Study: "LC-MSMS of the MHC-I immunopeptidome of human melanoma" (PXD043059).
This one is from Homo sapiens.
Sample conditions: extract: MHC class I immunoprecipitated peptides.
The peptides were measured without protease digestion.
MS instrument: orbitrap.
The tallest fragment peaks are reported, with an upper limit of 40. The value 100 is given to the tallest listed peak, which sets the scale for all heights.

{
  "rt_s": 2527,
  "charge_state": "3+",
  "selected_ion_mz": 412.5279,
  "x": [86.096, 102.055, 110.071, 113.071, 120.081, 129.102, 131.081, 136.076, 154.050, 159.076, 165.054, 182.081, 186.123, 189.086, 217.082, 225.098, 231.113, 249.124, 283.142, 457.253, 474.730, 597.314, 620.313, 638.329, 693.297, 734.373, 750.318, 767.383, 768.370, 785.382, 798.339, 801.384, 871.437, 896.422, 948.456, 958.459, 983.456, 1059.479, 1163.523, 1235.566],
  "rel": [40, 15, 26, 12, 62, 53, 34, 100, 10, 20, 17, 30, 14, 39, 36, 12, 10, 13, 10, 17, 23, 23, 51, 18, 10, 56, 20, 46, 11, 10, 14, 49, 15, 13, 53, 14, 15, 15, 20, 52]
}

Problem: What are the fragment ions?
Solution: imm E (102.055); imm F (120.081); a2 (131.081); imm Y (136.076); b2 (159.076); y1 (182.081); int. GK (186.123); int. SE-CO (189.086); int. SE (217.082); int. RDGK (457.253); y7^2 (474.730); y5-H2O (620.313); y5 (638.329); y6 (801.384); y7 (948.456); y8-H2O (1059.479); p (1235.566)

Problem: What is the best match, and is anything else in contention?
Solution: ASEFYRDGKY
Assignment confidence: high

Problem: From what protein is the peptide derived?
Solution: Gamma-enolase (ENO2, P09104), residues 248 to 257.

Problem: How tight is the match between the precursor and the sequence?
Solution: The m/z should be 412.5279 in theory, so the error is 0.0 ppm.